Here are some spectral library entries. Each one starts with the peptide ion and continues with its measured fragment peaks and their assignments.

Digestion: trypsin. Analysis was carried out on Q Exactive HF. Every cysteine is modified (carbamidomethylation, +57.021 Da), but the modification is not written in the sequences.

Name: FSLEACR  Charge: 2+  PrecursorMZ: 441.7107
70.066 (20);
72.082 (12);
74.061 (14);
83.061 (3);
84.045 (7) imm E-H2O;
84.081 (10);
86.097 (52) imm L/I;
87.056 (4);
100.076 (8);
101.071 (7);
104.053 (20);
110.060 (2);
110.072 (6);
112.087 (2) imm R-NH3;
115.086 (2);
120.081 (100) imm F;
127.087 (4);
129.102 (12);
130.086 (4);
133.043 (2) imm C(cam);
136.076 (12);
145.097 (10);
147.113 (10);
157.097 (3);
158.094 (3) y1-NH3;
159.092 (2);
159.113 (2);
162.091 (8);
173.092 (7);
173.128 (11) int(SL-CO);
175.119 (12) y1;
176.107 (2);
177.102 (2);
187.107 (3);
200.139 (4);
201.124 (4) int(SL);
203.121 (5);
205.100 (3);
207.113 (17) a2;
215.139 (3) int(LE-CO);
217.097 (3) b2-H2O;
219.149 (4);
221.128 (31);
228.134 (5);
231.116 (5);
234.145 (10);
235.107 (7) b2;
243.134 (2) int(LE);
244.165 (3);
247.144 (4);
249.124 (3);
260.107 (3);
262.120 (2);
307.143 (14);
318.121 (5) y2-NH3;
333.212 (4);
378.186 (4);
406.182 (11) y3;
480.283 (5);
535.230 (13) y4;
579.347 (4);
633.340 (2);
648.313 (10) y5;
735.345 (7) y6
Estimated confidence: fairly confident

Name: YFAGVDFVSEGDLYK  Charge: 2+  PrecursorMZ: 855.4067
120.081 (51) imm F;
126.054 (5);
129.102 (33) y1-H2O;
130.086 (12) y1-NH3;
133.043 (6);
136.076 (100) imm Y;
147.112 (18) y1;
155.081 (21);
157.096 (6) int(GV);
159.091 (19);
173.128 (14);
175.119 (13);
183.113 (6);
183.149 (15);
185.127 (3);
185.164 (7);
187.144 (3);
191.118 (3) int(FA-CO);
197.128 (4);
201.122 (19) int(DL-CO);
211.143 (14);
215.103 (3) int(VD);
215.139 (5);
217.079 (4) int(SE);
218.150 (5);
219.112 (6) int(FA);
226.118 (17);
228.134 (8) int(AGV);
229.117 (5) int(DL);
235.107 (9) int(DF-CO);
244.130 (6);
249.159 (6);
261.155 (20);
263.102 (6) int(DF);
268.165 (9);
274.154 (8);
276.133 (8) int(FAG);
283.143 (64) a2;
302.148 (13);
310.174 (10) y2;
310.212 (6);
311.138 (23) b2;
311.172 (5);
339.165 (8);
343.164 (4);
355.160 (6);
387.238 (14);
389.129 (3) int(SEGD);
415.233 (8);
475.283 (8);
484.200 (10);
583.272 (6);
590.310 (8);
595.307 (10) y5;
698.300 (8);
781.333 (3);
811.384 (24) y7;
910.452 (8) y8;
947.461 (7);
959.513 (5);
1057.519 (10) y9;
1172.567 (29);
1271.611 (6) y11;
1328.619 (8) y12
Estimated confidence: confident

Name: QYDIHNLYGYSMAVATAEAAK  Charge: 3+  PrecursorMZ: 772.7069
159.091 (14);
175.119 (15);
183.149 (83);
191.085 (14);
193.097 (14);
200.138 (13) y2-H2O;
201.087 (13);
201.122 (14) y2-NH3;
211.144 (56);
218.150 (23) y2;
219.079 (16);
228.135 (13);
231.096 (15);
235.107 (71);
247.107 (15);
249.159 (23);
259.091 (22);
263.102 (48);
272.123 (16) int(AEA);
289.186 (32) y3;
290.115 (26) int(SMA);
324.228 (21);
377.169 (48) b6-H2O^2;
418.229 (20) y4;
422.240 (16);
426.194 (16);
434.210 (13);
444.205 (15);
453.269 (20);
454.279 (12);
489.268 (23) y5;
515.241 (14) b8-H2O^2;
590.313 (47) y6;
611.287 (14);
640.271 (20) b5-NH3;
659.793 (18);
660.293 (18);
661.352 (94) y7;
668.799 (17) b11-H2O^2;
686.414 (18);
714.388 (81);
715.391 (100);
754.312 (38) b6-NH3;
760.419 (60) y8;
831.457 (61) y9;
843.430 (21);
844.430 (42);
866.416 (15) b7-H2O;
867.399 (41) b7-NH3;
884.423 (17) b7;
890.500 (13);
956.511 (21);
957.515 (60);
962.497 (17) y10;
1030.458 (22) b8-NH3;
1049.529 (20) y11;
1071.615 (13);
1087.474 (24) b9-NH3;
1104.517 (20) b9;
1167.657 (55);
1168.657 (97);
1186.575 (14);
1269.616 (13) y13;
1319.578 (14)
Estimated confidence: confident

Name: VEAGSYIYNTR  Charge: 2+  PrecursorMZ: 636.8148
101.072 (4);
102.055 (26) imm E;
110.071 (7);
120.081 (7);
121.112 (5);
129.102 (20);
130.086 (5);
136.076 (34) imm Y;
140.242 (5);
146.038 (5);
147.113 (9);
157.097 (8);
173.128 (7);
175.119 (35) y1;
183.076 (4);
183.114 (7);
185.093 (5);
185.128 (9);
187.143 (10);
187.565 (5);
197.127 (5);
199.180 (6);
201.123 (73) a2;
215.138 (6);
217.141 (4);
226.118 (6);
229.118 (54) b2;
254.148 (20);
303.111 (8);
338.180 (7);
390.206 (6) y3;
465.746 (6);
492.230 (5);
537.233 (18);
553.272 (37) y4;
557.221 (100);
565.237 (7);
571.318 (10);
666.354 (11) y5;
829.413 (23) y6;
841.394 (4);
862.382 (8);
887.491 (9);
916.450 (10) y7;
930.476 (23);
931.496 (7);
943.683 (5);
973.465 (26) y8;
974.484 (6);
1044.504 (61) y9;
1173.568 (7) y10
Estimated confidence: confident